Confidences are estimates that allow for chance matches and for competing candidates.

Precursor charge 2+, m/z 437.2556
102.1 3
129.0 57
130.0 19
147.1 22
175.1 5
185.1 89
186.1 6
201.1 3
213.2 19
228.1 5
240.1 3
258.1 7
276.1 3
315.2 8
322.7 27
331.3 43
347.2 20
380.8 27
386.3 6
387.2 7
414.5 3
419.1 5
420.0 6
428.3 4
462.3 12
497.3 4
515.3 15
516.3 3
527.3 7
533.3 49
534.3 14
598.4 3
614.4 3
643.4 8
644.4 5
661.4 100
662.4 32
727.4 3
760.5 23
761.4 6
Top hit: LVKADAEK
Posterior probability: 0.99
Competing matches: -
Modifications: none; Calculated monoisotopic mass: 872.4967 Da; Precursor mass error: -0.1 ppm; Matched intensity: 81%; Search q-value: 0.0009; Source protein: SLH domain-containing protein (Ccel_3398, B8I1Q1); Taxon: Ruminiclostridium cellulolyticum; Observed mass: 872.497 Da; Order taken from the database: none
Assigned peaks: 661.4 [y6] | 185.1 [a2] | 129.0 [y1-H2O] | 533.3 [y5] | 331.3 [y6^2+] | 662.4 [y6 isotope] | 380.8 [y7^2+] | 760.5 [y7] | 147.1 [y1] | 347.2 [y3] | 213.2 [b2] | 515.3 [y5-H2O] | 534.3 [y5 isotope] | 462.3 [y4] | 643.4 [y6-H2O] | 527.3 [b5] | 761.4 [y7 isotope] | 428.3 [precursor-H2O^2+] | 276.1 [y2] | 727.4 [b7] | 598.4 [b6]

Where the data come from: The sample: organism: Ruminiclostridium cellulolyticum + Desulfovibrio vulgaris + Methanospirillum hungatei + Methanosaeta concilii; strain: H10 + Hildenborough + JF-1 + GP6; material: cells (quad-culture cell pellet); medium: modified VM medium with 10 g/L cellulose. Proteolysis: trypsin. The measurements used LTQ Orbitrap Elite as the mass spectrometer and HCD for fragmentation. Fragment masses are of low resolution, good to about 0.5 m/z.